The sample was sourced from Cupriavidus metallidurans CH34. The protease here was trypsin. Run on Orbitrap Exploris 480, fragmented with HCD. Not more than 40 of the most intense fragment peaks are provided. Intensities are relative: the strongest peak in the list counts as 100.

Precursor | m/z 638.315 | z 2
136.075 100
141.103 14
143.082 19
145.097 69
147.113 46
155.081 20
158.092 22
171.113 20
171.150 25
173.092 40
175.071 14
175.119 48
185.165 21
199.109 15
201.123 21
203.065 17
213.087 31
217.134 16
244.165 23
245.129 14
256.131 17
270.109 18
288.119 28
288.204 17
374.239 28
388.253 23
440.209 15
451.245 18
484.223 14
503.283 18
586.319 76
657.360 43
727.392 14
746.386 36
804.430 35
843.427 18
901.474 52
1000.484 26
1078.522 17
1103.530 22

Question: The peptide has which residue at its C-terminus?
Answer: Residue: lysine (K).

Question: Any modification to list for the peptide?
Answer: The answer is no.

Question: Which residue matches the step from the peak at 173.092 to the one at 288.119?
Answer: Delta = 115.027; match: aspartate (D) (residue mass 115.027).

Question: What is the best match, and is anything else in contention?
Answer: TADSPFAPDGGIK (99%)

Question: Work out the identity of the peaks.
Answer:
147.113  y1
374.239  y4
586.319  y6
657.360  y7
804.430  y8
901.474  y9
451.245  y9(2+)
1103.530  y11
173.092  b2
288.119  b3
155.081  b2-H2O
270.109  b3-H2O
145.097  a2
171.113  int GI
175.071  int DS-CO
203.065  int DS
213.087  int PD
217.134  int PF-CO
245.129  int PF

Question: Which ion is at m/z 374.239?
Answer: The peak at m/z 374.239 is assigned to y4, which represents the last 4 residues (GGIK), charge 1+.

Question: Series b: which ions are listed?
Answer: b2 and b3.

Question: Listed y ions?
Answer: y1, y4, y6, y7, y8, y9 and y11.

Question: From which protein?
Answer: Phosphogluconate dehydratase (edd1, Q1LB15), residues 503 to 515.